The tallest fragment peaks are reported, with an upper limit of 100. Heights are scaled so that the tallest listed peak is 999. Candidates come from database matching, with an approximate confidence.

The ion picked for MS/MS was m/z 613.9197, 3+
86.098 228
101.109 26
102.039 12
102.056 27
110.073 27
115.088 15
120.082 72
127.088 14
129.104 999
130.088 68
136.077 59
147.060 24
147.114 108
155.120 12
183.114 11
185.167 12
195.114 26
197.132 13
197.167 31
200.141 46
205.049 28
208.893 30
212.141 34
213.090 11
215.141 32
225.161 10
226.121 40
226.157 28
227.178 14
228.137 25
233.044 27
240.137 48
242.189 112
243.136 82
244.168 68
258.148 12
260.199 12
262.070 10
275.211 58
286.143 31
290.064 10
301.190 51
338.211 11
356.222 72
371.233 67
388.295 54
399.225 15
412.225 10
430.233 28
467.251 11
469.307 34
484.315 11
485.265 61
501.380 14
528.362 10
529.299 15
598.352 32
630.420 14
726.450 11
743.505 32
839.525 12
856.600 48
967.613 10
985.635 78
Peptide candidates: none found

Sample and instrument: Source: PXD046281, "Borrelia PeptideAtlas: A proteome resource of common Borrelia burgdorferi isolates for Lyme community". Material from Borreliella burgdorferi was analysed. Sample details: strain: B31; time: stationary phase; method: Q Exactive.